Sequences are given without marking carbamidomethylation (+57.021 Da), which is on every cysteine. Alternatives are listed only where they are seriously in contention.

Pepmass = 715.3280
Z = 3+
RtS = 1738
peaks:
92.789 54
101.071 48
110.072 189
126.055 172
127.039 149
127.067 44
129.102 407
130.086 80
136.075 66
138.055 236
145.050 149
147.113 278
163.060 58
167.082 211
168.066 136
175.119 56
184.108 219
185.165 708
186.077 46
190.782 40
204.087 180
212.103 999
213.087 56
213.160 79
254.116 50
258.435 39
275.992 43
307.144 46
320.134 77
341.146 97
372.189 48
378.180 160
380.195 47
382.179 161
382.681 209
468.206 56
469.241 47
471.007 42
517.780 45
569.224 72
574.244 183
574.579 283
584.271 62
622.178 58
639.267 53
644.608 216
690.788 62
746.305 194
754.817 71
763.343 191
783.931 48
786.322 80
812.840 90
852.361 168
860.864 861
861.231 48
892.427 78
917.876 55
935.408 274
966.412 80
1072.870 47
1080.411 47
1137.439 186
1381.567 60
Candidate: LVPNPDQKDSDGDGRGDACK
Chance of being right: 99%
Elemental formula: C85H138N28O35S
Monoisotopic mass: 2142.9600 Da
Error: +1.0 ppm
Explained intensity: 64%
Bonds covered: 11 of 19
Source protein: Thrombospondin-1 (THBS1, P07996)
Location: 912-931
Protein's organism: Homo sapiens
Observed mass: 2142.962 Da
What each peak is:
mz,ion
212.103,internal PN
860.864,y16++
185.165,a2
129.102,y1-H2O
147.113,y1
935.408,y9
184.108,internal PN-CO
644.608,y18+++
746.305,y14-NH3++
763.343,y7
1137.439,y11
852.361,y16-NH3++
382.179,y7++
378.180,y3
341.146,internal PDQ
966.412,y18++
130.086,y1-NH3
213.160,b2
569.224,y11++
754.817,y14++
584.271,internal PDQKD
690.788,y13++
468.206,y9++
213.087,internal PD
917.876,y17++
372.189,internal DQK
101.071,imm(Q)
469.241,internal PDQK
307.144,y2

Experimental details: The origin of the sample is Homo sapiens. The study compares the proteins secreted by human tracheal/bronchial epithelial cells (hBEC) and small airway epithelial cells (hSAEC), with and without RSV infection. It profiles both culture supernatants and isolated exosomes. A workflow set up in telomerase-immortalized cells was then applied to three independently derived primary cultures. The proteins underwent trypsin digestion. Fragment ions were generated by HCD.